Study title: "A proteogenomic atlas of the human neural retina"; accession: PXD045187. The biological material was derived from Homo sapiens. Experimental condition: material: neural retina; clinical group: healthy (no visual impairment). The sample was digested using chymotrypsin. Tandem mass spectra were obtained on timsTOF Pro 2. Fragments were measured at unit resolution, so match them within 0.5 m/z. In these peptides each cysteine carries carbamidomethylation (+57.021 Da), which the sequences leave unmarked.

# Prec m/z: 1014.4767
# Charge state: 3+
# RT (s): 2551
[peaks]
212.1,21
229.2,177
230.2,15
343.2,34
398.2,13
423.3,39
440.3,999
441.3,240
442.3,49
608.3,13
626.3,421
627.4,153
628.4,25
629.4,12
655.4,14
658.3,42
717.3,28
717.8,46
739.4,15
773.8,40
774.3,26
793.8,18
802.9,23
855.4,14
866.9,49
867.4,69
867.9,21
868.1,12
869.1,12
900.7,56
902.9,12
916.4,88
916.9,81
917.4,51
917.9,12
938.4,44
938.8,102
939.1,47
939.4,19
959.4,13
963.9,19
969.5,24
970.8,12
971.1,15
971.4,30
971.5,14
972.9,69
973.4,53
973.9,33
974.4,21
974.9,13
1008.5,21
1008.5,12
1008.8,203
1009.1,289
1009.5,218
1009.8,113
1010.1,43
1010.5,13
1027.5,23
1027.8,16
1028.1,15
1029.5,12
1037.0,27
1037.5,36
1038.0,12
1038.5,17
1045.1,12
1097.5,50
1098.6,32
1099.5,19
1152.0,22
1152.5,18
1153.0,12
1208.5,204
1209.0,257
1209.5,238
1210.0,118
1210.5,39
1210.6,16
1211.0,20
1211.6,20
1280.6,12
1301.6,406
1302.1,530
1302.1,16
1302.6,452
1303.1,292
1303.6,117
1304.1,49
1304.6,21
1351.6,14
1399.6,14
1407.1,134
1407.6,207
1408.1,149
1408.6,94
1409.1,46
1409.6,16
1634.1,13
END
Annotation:
229.2 → y(2) +PL
343.2 → y(3) +N
440.3 → y(4) +P
626.3 → y(5) +W
969.5 → y(8) +DDI
1097.5 → y(9) +K
717.3 → b(13) 2+
773.8 → b(14) 2+ +L
866.9 → b(16) 2+ +GE
916.4 → b(17) 2+ +V
972.9 → b(18) 2+ +I
1037.0 → b(19) 2+ +K
1152.0 → b(21) 2+ +DD
1209.0 → b(22) 2+ +I
1302.1 → b(23) 2+ +W
1407.6 → b(25) 2+ +PN
938.8 → b(25) 3+
423.3 → y(4)-NH3
1008.8 → prec-H2O 3+
441.3 → y(4) iso1
627.4 → y(5) iso1
1098.6 → y(9) iso1
Shortlist:
1. TWFTDHSDAGADELGEVIKDDIWPNPL	secure, 99%
Modifications: none; Elemental formula: C137H197N33O46; Calculated mass: 3040.4090 Da; From protein: Protein SET (SET, Q01105); Residues: 204-230; Order not shown by the fragments: T1-E13, G15-E16, P26-L27